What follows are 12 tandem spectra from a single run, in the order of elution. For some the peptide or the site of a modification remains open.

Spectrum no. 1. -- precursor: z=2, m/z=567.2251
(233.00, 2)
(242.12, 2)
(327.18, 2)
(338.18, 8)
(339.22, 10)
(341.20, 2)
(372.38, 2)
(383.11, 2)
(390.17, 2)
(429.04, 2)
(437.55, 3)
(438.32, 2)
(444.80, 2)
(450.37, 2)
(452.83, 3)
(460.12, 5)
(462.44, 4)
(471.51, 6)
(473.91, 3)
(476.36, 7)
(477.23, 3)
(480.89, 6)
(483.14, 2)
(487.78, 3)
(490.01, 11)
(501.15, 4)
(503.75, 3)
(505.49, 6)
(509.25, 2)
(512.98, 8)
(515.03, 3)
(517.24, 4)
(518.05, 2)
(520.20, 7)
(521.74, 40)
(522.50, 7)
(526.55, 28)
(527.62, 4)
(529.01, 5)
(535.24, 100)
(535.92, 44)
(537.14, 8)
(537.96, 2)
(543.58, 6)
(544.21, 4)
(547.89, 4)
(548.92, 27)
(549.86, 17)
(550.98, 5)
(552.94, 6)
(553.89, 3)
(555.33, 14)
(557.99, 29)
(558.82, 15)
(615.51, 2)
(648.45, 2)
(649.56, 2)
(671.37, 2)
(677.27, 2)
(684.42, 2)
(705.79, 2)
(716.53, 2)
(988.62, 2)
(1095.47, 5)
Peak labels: -
Best candidate: none found

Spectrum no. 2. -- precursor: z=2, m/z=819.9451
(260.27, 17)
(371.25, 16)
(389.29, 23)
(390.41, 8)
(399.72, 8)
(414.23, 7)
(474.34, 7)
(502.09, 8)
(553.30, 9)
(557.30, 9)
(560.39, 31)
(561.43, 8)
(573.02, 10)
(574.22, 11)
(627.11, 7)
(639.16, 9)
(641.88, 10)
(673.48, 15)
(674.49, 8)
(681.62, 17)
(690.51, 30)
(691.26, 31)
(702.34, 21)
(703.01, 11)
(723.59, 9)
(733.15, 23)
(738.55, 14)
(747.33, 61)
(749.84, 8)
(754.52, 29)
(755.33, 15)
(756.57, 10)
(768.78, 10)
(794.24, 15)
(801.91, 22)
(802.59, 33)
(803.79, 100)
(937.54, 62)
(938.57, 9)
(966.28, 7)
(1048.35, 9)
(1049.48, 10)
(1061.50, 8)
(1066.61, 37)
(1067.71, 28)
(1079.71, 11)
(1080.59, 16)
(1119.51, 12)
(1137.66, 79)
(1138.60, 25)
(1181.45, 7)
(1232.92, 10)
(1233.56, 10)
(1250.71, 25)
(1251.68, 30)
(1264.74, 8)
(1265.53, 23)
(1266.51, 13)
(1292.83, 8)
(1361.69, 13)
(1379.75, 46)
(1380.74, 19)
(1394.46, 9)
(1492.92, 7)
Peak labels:
mz,ion
260.27,b_2
371.25,b_3-18
389.29,b_3
390.41,b_3 isotope
474.34,a_4
560.39,y_5
561.43,y_5 isotope
673.48,y_6
690.51,y_12^2+
702.34,b_6
754.52,y_13^2+
937.54,y_8
938.57,y_8 isotope
1061.50,b_9-18
1066.61,y_9
1067.71,y_9 isotope
1079.71,b_9
1137.66,y_10
1138.60,y_10 isotope
1250.71,y_11
1265.53,b_11
1266.51,b_11 isotope
1379.75,y_12
1380.74,y_12 isotope
1492.92,b_13
Best candidate: MKEIAETYLGEKVK, probability 0.99
Modifications: none | Intensity explained: 49% | Stretches of unproven order: T7-Y8, G10-E11, K12-V13

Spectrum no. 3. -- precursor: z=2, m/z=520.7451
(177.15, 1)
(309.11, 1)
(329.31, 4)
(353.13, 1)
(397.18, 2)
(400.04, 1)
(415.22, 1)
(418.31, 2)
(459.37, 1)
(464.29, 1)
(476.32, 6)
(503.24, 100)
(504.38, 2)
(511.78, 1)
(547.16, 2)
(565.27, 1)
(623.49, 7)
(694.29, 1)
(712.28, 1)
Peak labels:
mz,ion
329.31,y_3
476.32,y_4
623.49,y_5
Best candidate: SSDGAFFPGR, probability 0.90
Modifications: none | Intensity explained: 12% | Stretches of unproven order: S1-A5, P8-R10

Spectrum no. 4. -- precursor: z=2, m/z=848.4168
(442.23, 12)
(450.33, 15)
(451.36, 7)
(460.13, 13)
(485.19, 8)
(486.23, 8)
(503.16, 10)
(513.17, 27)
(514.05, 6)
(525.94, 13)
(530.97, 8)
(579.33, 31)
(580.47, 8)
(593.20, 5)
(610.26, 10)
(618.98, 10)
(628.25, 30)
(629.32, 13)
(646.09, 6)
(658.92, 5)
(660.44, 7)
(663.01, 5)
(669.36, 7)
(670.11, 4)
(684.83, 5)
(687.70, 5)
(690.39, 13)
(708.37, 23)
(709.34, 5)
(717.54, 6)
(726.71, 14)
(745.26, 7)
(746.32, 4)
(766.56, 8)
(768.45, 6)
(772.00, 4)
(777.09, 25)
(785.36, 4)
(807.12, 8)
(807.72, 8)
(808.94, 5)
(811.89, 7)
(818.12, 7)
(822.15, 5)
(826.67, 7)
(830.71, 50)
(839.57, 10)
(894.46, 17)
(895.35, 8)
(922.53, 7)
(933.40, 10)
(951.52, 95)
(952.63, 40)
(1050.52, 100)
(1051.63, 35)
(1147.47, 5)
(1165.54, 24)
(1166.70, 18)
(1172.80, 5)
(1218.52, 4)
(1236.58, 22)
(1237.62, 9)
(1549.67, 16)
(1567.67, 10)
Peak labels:
mz,ion
442.23,b_4-18
450.33,y_3
460.13,b_4
503.16,a_5
513.17,b_5-18
525.94,y_9^2+
579.33,y_4
580.47,y_4 isotope
618.98,y_11^2+
628.25,b_6-18
669.36,y_12^2+
690.39,y_5-18
708.37,y_5
709.34,y_5 isotope
745.26,b_7
746.32,b_7 isotope
777.09,y_14^2+
785.36,b_8-17
839.57,precursor-18^2+
894.46,y_7
895.35,y_7 isotope
933.40,y_8-18
951.52,y_8
952.63,y_8 isotope
1050.52,y_9
1051.63,y_9 isotope
1147.47,y_10-18
1165.54,y_10
1166.70,y_10 isotope
1236.58,y_11
1237.62,y_11 isotope
1549.67,b_14
Best candidate: (+42.01)-TTNTADVGSVEERFK, probability 0.99
Modifications: acetylation on the N-terminus | Intensity explained: 72% | Stretches of unproven order: T2-N3, S9-V10, R13-F14

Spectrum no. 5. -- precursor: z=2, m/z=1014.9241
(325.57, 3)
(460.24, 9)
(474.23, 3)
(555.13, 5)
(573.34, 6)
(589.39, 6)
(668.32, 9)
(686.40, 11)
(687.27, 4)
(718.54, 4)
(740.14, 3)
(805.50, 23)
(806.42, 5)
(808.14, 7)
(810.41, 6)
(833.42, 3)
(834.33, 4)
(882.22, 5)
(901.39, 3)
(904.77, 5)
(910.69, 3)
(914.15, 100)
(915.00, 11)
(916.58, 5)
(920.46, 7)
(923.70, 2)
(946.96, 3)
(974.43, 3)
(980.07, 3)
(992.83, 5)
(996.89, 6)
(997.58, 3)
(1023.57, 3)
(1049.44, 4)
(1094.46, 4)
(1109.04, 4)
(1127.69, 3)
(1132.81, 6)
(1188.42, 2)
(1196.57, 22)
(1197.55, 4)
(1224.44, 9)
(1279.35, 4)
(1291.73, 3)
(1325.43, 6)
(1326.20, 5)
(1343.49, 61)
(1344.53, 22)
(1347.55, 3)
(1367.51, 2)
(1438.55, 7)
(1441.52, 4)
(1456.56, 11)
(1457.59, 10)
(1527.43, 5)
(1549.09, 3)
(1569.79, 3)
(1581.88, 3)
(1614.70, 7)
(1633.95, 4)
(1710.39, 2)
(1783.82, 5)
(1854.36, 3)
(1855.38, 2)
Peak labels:
mz,ion
460.24,y_4
474.23,a_5
555.13,b_6-18
573.34,b_6
589.39,y_5
668.32,b_7-18
686.40,b_7
687.27,b_7 isotope
718.54,y_6
805.50,y_7
806.42,y_7 isotope
808.14,y_14^2+
833.42,b_8
914.15,y_16^2+
920.46,y_8
1049.44,y_9
1196.57,y_10
1197.55,y_10 isotope
1224.44,b_11
1343.49,y_11
1344.53,y_11 isotope
1438.55,y_12-18
1456.56,y_12
1457.59,y_12 isotope
1569.79,b_14
1614.70,y_14
1783.82,b_16
Best candidate: SDPDSAIFM(+15.99)EDSEEDVAR, probability 0.99
Modifications: oxidation on M9 | Intensity explained: 72% | Stretches of unproven order: S1-D2, P3-D4, S5-A6, D15-V16, A17-R18

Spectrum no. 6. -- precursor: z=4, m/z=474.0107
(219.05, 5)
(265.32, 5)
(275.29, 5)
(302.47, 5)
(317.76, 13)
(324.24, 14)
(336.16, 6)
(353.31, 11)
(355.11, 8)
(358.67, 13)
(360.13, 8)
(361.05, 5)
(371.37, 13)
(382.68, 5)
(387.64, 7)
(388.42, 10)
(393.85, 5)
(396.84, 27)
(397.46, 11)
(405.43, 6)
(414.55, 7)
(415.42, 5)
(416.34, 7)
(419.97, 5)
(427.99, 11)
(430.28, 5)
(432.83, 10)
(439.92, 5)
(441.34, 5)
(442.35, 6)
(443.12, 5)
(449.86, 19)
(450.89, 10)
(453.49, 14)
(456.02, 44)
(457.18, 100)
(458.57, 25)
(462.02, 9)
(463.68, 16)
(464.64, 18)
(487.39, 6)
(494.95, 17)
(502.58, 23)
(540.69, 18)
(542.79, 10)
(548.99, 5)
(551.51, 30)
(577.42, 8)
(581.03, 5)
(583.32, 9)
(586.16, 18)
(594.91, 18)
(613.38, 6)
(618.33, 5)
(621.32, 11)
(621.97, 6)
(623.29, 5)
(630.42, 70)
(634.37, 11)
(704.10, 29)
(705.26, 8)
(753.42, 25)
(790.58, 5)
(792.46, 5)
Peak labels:
mz,ion
275.29,y_2
353.31,y_6^2+
388.42,y_3
396.84,y_7^2+ or b_10^3+
453.49,y_8^2+
487.39,y_4
494.95,b_8^2+
551.51,b_9^2+
594.91,b_10^2+
630.42,b_11^2+
634.37,y_5
704.10,b_12^2+
753.42,b_13^2+
792.46,y_7
Best candidate: KKQFTPEEISAM(+15.99)VLQK, probability 0.99
Modifications: oxidation on M12 | Intensity explained: 32% | Stretches of unproven order: K1-E8, Q15-K16

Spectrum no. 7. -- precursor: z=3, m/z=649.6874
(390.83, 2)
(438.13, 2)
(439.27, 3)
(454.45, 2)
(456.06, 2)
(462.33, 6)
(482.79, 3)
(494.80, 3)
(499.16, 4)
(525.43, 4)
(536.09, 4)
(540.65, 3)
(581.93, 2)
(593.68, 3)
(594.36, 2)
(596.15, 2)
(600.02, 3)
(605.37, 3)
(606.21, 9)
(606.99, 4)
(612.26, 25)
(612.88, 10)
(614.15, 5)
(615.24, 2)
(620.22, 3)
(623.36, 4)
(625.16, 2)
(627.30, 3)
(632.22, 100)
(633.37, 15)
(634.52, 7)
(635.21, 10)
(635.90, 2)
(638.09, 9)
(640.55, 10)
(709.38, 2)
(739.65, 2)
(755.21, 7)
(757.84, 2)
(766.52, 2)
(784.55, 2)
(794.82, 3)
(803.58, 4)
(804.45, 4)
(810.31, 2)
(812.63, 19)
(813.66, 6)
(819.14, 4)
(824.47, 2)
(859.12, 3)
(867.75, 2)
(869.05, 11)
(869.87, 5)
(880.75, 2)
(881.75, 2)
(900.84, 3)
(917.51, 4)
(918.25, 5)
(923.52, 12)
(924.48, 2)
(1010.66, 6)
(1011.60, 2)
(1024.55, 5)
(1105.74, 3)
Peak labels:
mz,ion
439.27,b_4
606.21,y_17-18^3+
612.26,y_17^3+
638.09,y_5
812.63,y_15^2+
824.47,b_8
869.05,y_16^2+
917.51,y_17^2+
923.52,y_8
924.48,y_8 isotope
1010.66,y_9
1011.60,y_9 isotope
1024.55,b_10
Best candidate: LPIDGAEKLSPSTLTYNK, probability 0.98
Modifications: none | Intensity explained: 27% | Stretches of unproven order: G5-K8, P11-T13, L14-K18

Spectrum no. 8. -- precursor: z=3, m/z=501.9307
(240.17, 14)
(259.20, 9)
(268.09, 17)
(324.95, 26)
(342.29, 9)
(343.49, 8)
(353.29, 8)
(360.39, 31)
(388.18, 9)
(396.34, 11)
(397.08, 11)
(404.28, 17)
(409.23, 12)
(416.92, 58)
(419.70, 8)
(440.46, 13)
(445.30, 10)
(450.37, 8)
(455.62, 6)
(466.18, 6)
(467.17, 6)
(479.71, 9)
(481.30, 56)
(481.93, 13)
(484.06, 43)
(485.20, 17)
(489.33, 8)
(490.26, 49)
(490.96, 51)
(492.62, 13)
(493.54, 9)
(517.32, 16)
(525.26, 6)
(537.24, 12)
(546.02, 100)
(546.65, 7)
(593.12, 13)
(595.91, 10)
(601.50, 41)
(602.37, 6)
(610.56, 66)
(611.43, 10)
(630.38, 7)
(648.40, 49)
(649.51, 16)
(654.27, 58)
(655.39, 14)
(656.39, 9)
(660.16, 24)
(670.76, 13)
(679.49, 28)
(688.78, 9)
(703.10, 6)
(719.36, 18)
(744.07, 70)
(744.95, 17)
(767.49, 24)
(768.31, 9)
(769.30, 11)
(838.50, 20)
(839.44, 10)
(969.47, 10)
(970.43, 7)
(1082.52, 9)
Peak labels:
mz,ion
259.20,y_4^2+ or y_2-17
268.09,b_3-17
324.95,y_5^2+
360.39,y_6^2+
397.08,b_4-17
404.28,y_3
416.92,y_7^2+
419.70,b_8-18^2+
440.46,y_11^3+
481.30,y_8^2+
517.32,y_4
525.26,b_5-18
546.02,y_9^2+
610.56,y_10^2+
630.38,y_5-18
648.40,y_5
649.51,y_5 isotope
660.16,y_11^2+
679.49,b_12^2+ or y_12-18^2+
688.78,y_12^2+
719.36,y_6
969.47,b_9-18
1082.52,b_10-18
Best candidate: QGVEEELAMLKEK, probability 0.99
Modifications: none | Intensity explained: 47% | Stretches of unproven order: K11-K13

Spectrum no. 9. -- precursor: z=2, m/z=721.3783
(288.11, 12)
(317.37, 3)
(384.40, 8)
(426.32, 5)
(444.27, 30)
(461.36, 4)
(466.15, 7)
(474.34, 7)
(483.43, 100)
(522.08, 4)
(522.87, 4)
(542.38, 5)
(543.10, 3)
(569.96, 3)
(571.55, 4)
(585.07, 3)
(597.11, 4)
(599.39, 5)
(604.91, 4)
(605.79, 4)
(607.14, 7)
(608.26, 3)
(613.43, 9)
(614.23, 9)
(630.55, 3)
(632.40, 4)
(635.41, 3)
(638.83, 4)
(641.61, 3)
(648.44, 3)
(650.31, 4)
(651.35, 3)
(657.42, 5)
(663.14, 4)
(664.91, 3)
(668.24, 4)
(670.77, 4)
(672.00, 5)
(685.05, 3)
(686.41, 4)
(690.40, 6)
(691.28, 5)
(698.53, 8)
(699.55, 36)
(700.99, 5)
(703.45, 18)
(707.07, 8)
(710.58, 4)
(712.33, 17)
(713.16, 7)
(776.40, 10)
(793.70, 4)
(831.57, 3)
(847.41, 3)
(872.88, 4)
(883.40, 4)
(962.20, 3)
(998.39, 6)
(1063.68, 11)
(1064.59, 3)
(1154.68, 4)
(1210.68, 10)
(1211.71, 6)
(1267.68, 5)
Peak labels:
mz,ion
288.11,y_2
426.32,y_3-18
444.27,y_3
483.43,y_8^2+
613.43,y_5-17
614.23,y_10^2+
712.33,precursor-18^2+
776.40,y_6-17
847.41,y_7-17
883.40,b_8
998.39,b_9
1154.68,b_10
1210.68,y_10-17
1211.71,y_10-17 isotope
1267.68,b_11
Best candidate: TLFDTAYADRLR, probability 0.99
Modifications: none | Intensity explained: 47% | Stretches of unproven order: T1-L2, F3-D4, T5-A8

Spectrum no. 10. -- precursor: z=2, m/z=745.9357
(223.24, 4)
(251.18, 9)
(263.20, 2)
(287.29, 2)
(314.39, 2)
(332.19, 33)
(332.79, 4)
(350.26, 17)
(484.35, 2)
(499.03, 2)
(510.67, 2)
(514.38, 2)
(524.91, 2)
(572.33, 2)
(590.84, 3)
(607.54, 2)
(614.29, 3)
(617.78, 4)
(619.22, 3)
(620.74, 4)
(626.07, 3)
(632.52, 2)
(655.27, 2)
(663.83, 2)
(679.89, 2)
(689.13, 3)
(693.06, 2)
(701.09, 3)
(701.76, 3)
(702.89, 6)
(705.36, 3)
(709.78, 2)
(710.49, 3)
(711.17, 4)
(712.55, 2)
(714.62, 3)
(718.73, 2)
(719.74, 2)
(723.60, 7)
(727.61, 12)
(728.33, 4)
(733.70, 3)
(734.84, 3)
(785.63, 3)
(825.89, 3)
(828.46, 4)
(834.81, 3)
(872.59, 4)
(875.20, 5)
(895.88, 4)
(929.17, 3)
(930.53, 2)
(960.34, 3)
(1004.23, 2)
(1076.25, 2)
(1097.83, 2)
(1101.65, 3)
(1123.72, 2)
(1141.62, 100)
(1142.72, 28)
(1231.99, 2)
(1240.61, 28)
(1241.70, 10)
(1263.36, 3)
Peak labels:
mz,ion
223.24,a_2
251.18,b_2
332.19,b_3-18
350.26,b_3
1123.72,y_11-18
1141.62,y_11
1142.72,y_11 isotope
1240.61,y_12
1241.70,y_12 isotope
Best candidate: HLVPTASPSIDILK, probability 0.90
Modifications: none | Intensity explained: 58% | Stretches of unproven order: H1-L2, P4-K14

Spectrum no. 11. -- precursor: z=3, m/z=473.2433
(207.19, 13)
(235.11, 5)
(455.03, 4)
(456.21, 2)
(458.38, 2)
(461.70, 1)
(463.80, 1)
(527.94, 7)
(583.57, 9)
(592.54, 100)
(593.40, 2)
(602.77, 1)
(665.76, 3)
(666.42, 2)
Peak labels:
mz,ion
207.19,a_2
235.11,b_2
527.94,y_8^2+
583.57,y_9-18^2+
592.54,y_9^2+
665.76,y_10^2+
Best candidate: SFENVYEFVRK, probability 0.90
Modifications: none | Intensity explained: 90% | Stretches of unproven order: N4-K11

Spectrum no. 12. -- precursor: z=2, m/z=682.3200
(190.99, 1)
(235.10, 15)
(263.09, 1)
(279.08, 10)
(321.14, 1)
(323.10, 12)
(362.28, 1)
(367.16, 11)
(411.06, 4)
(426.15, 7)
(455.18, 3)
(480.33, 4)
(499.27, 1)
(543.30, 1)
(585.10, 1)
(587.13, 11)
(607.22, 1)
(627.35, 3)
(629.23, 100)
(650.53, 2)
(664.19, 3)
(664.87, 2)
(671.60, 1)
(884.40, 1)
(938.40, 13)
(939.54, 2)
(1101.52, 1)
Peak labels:
mz,ion
235.10,a_2
263.09,b_2
426.15,b_3
480.33,y_4
627.35,y_5
884.40,b_7
938.40,y_8
939.54,y_8 isotope
Best candidate: M(+15.99)DYPTLFSVM(+15.99)K, probability 0.90
Modifications: oxidation on M1 and oxidation on M10 | Intensity explained: 22% | Stretches of unproven order: M1-D2, P4-L6, S8-K11

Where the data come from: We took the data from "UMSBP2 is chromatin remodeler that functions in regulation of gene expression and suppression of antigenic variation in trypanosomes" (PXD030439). The sample originates from Trypanosoma brucei. The study examines whether the Trypanosoma brucei zinc-finger protein UMSBP2 acts as a chromatin remodeler. Proteins binding UMSBP2 were captured from cell lysate on an affinity column carrying UMSBP2, eluted with high salt, separated by SDS-PAGE, and gel bands were identified by LC-MS/MS. Cell lysate passed over TbUMSBP2 affinity column; high-salt eluates separated by SDS-PAGE, bands excised and trypsin-digested; peptides analysed by LC-MS/MS on LTQ Orbitrap. The sample: material: cell lysate; treatment: affinity pull-down with TbUMSBP2 bait; extract: high-salt eluate, SDS-PAGE gel band, tryptic digest. Proteolysis: trypsin. Which instrument and fragmentation? LTQ Orbitrap and CID. Fragment masses are of low resolution, good to about 0.5 m/z.